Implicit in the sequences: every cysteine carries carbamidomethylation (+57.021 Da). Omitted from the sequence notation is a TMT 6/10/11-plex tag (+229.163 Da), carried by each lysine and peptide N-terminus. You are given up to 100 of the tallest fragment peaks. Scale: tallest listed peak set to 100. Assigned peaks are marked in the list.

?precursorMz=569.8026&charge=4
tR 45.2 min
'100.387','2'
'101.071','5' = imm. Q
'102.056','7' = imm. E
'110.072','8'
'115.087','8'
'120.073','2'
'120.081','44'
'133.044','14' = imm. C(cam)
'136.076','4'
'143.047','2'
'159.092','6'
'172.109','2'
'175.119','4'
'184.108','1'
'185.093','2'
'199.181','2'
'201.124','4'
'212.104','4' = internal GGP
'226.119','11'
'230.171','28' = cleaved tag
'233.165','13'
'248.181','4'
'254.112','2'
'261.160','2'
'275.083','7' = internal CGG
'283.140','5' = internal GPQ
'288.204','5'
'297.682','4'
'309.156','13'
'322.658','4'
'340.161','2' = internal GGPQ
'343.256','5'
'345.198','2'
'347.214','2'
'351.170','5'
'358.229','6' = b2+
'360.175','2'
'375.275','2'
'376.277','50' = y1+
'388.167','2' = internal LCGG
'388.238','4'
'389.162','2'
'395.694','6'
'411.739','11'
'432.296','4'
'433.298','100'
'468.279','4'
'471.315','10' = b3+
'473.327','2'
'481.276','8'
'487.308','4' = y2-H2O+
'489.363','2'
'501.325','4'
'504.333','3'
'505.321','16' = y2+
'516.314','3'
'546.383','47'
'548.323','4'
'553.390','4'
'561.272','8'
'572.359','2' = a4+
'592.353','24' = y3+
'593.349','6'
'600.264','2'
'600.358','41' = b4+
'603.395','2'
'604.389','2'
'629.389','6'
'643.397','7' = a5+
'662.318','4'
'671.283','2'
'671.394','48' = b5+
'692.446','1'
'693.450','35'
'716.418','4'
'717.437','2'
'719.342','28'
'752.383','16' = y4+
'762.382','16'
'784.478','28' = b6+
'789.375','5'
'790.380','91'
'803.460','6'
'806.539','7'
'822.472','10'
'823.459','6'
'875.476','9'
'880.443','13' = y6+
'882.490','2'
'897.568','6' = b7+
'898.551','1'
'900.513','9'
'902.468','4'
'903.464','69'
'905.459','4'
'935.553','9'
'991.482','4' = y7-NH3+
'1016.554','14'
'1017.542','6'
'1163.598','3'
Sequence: GALEALLCGGPQGACSEK, very strong, 99%
PTMs: only the fixed ones
Chemical formula: C90[13C]8H164N24[15N]2O31S2
Calculated mass: 2275.1706 Da
Mass error: +4.7 ppm
Bond coverage: 11 of 17
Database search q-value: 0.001
Taxon: Homo sapiens
Stretches of unproven order: G1-A2, C8-Q12, G13-A14

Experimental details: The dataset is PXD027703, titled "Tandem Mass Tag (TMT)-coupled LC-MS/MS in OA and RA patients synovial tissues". The sample comes from Homo sapiens. Experimental condition: run type: fraction series; material: synovial tissue; mixed groups: rheumatoid arthritis pools and osteoarthritis pools; extract: high pH reversed-phase peptide fraction. Protein cleavage by trypsin. Fragment spectra were generated by HCD and measured on Q Exactive.